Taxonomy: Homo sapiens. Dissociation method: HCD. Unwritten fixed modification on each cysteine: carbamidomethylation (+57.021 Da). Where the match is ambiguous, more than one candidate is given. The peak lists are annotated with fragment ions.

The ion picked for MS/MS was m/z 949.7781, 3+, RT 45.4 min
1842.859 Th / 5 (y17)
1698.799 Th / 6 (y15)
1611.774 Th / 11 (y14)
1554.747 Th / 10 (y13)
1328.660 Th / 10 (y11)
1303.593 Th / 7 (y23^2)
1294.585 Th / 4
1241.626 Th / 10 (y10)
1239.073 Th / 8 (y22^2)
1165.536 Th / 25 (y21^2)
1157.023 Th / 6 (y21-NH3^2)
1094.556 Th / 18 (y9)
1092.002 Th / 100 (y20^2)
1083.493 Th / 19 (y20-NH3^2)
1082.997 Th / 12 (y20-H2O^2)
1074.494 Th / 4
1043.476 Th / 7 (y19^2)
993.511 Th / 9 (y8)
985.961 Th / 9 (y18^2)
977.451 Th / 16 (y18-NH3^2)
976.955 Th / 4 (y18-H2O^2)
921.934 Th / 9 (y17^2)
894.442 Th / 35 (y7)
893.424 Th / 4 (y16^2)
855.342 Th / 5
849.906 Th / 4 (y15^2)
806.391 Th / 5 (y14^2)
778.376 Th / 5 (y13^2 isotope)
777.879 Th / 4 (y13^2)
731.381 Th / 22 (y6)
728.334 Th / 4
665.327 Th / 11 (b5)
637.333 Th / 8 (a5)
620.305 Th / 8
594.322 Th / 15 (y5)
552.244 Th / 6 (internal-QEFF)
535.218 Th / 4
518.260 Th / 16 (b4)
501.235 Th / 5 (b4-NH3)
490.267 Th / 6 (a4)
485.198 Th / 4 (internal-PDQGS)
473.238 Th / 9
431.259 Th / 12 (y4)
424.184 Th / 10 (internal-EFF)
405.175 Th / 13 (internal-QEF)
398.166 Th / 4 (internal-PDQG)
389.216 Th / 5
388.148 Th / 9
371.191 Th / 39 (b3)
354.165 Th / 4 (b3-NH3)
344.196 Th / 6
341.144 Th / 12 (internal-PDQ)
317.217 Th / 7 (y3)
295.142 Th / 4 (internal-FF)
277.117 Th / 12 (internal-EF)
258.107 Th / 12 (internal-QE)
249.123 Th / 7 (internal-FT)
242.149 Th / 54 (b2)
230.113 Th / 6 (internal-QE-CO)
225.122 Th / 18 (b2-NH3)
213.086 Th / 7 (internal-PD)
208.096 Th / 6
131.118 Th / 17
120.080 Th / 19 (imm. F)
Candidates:
- LQEFFPDQGSSGPESFTVYHYNGLK (very strong, 99%)
Molecular formula: C131H183N31O41
Calculated mass: 2846.3188 Da
Mass error: -2.2 ppm
Matched intensity: 90%
Species: Homo sapiens
Order taken from the database: L1-Q2, P13-E14, G23-K25